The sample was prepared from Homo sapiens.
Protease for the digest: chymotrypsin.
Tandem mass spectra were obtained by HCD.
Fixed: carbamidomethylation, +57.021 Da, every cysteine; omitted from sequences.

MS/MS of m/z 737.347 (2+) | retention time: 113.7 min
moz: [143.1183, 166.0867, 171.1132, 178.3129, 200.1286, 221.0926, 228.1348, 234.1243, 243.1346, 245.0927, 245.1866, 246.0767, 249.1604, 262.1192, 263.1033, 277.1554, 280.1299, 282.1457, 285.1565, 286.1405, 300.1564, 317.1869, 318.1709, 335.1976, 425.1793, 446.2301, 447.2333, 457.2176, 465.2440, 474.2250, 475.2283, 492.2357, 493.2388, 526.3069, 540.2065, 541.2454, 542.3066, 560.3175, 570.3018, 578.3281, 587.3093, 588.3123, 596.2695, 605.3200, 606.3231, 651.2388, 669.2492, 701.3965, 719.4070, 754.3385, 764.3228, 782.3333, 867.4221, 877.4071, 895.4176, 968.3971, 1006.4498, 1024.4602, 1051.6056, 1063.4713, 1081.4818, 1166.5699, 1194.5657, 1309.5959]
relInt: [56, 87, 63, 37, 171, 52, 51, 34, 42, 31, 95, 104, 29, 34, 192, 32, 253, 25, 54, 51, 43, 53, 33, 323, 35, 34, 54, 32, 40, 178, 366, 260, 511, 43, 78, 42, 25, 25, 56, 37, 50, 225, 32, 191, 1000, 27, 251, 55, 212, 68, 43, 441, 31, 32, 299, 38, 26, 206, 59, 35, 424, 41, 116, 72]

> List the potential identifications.
ADTHDEILEGLNF
Conf.: 99%

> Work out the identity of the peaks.
166.0867 is y1, 280.1299 is y2, 425.1793 is b4, 540.2065 is b5, 669.2492 is b6, 782.3333 is b7, 895.4176 is b8, 1024.4602 is b9, 1081.4818 is b10, 541.2454 is b10²⁺, 1194.5657 is b11, 262.1192 is y2-H2O, 263.1033 is y2-NH3, 651.2388 is b6-H2O, 764.3228 is b7-H2O, 877.4071 is b8-H2O, 1006.4498 is b9-H2O, 1063.4713 is b10-H2O, 754.3385 is a7, 867.4221 is a8, 1166.5699 is a11, 282.1457 is internal LEG-H2O, 285.1565 is internal GLN, 300.1564 is internal LEG

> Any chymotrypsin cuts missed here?
2 left uncut: after L8 and L11.

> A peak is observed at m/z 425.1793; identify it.
The peak at m/z 425.1793 is the ion b4, which here means the first 4 residues (ADTH), charge 1+.

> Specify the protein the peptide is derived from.
Alpha-1-antitrypsin (SERPINA1, P01009), residues 94 to 106.